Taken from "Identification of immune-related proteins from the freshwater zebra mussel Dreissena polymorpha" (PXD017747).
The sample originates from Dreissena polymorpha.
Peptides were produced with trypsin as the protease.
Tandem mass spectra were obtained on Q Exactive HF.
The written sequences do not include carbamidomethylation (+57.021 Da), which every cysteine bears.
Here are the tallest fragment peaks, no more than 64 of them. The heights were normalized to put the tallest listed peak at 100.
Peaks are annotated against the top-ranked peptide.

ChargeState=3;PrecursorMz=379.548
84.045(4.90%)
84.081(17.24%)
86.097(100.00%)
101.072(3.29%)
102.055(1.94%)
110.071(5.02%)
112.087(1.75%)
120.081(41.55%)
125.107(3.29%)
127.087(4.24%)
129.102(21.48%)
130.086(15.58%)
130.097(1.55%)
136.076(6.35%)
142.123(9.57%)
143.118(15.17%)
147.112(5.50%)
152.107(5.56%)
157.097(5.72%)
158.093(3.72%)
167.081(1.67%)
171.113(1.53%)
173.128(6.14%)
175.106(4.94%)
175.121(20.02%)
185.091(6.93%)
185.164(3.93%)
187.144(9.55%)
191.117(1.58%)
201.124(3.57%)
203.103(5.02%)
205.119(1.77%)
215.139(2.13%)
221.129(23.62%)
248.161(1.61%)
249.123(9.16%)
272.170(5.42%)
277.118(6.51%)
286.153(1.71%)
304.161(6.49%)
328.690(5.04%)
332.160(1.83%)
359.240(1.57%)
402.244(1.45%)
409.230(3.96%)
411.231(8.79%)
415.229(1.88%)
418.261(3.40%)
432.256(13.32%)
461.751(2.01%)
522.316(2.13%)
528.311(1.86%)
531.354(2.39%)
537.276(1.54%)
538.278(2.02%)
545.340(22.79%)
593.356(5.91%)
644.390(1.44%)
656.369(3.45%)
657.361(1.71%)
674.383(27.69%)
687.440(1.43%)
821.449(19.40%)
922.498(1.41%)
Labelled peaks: 86.10: imm L/I, 112.09: imm R-NH3, 120.08: imm F, 158.09: y1-NH3, 175.12: y1, 187.14: a2, 215.14: b2, 221.13: TF-CO internal, 249.12: TF internal, 328.69: y6-H2O++, 411.23: y7++, 461.75: y8++, 656.37: y6-H2O, 657.36: y6-NH3, 674.38: y6, 821.45: y7, 922.50: y8
Possible identities:
#1 TITFGTIDLR (90%)
Formula: C51H85N13O16
Calculated monoisotopic mass: 1135.6237 Da
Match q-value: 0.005
Order taken from the database: T1-I2, G5-L9